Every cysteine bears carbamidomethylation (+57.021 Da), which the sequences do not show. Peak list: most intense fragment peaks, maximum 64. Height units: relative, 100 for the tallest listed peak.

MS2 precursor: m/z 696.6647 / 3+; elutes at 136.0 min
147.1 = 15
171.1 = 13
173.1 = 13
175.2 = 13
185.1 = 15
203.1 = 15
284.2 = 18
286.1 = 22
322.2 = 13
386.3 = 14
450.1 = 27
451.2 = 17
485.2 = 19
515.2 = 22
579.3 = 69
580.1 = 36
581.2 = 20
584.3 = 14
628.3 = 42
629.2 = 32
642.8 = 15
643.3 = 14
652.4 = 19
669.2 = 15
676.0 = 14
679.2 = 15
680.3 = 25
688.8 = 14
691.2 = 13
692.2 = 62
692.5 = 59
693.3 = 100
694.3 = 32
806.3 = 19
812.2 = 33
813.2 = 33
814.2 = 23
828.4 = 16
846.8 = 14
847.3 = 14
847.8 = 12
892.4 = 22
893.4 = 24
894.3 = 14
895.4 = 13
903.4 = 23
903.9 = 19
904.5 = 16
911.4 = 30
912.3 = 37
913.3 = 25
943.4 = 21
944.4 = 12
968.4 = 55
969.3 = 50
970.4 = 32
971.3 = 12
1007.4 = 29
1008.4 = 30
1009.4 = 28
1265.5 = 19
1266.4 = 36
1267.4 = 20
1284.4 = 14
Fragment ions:
m/z 175.2: y1
m/z 322.2: y2
m/z 450.1: y3
m/z 579.3: y4
m/z 692.2: y5
m/z 892.4: y7
m/z 1007.4: y8
m/z 812.2: b7
m/z 911.4: b8
m/z 968.4: b9
m/z 485.2: b9^2
m/z 1265.5: b12-H2O
Best match: APM(+15.99)EFGYVGIDSILEQM(+15.99)R
P(correct): 99%
Mods: oxidation on M3 and oxidation on M17
Molecular formula: C91H142N22O30S2
Organism: Mus musculus
Measured neutral mass: 2086.972 Da
Order not fixed by the main ion series: A1-Y7, S12-I13

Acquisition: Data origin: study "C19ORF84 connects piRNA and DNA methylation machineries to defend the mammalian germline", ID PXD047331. The sample originates from Mus musculus. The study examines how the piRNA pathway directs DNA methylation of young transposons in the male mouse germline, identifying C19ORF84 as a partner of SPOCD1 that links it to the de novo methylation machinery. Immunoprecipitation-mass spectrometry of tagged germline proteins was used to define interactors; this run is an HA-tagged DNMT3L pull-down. Peptides were produced with trypsin as the protease. The instrument in this experiment was Orbitrap Fusion Lumos; ions were fragmented by HCD. Expect fragment mass errors of up to 0.5 m/z.